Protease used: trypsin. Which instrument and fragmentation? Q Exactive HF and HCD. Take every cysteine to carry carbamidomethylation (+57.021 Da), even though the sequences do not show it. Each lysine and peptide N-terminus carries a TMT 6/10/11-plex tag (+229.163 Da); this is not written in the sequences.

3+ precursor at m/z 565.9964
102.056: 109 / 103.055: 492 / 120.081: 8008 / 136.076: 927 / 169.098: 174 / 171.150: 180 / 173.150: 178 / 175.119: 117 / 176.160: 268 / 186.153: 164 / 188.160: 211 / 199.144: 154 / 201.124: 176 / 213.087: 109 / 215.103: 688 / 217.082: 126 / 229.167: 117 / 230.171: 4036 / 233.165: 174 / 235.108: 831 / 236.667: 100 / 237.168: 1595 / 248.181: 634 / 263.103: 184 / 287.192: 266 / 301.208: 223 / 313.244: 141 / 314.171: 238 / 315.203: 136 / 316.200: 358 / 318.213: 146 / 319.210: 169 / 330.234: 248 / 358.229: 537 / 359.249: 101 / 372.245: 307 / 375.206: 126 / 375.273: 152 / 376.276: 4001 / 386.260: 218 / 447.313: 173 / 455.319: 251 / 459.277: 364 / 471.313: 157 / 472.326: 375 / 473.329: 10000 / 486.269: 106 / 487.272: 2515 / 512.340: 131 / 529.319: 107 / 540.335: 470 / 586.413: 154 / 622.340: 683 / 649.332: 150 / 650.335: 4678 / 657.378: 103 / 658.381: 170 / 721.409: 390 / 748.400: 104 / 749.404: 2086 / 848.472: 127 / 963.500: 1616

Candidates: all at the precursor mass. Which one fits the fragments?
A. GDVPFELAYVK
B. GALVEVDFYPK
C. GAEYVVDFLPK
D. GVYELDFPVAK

Which one? C, GAEYVVDFLPK.

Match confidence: high
Peak annotations:
376.276,y1
473.329,y2
237.168,y2(2+)
586.413,y3
287.192,b1
358.229,b2
487.272,b3
650.335,b4
749.404,b5
848.472,b6
963.500,b7
359.249,y1-NH3
455.319,y2-H2O
330.234,a2
459.277,a3
622.340,a4
721.409,a5
171.150,int. VV-CO
199.144,int. VV
215.103,int. VD
235.108,int. DF-CO
263.103,int. DF
314.171,int. VVD
102.056,immonium E
120.081,immonium F
136.076,immonium Y
230.171,intact tag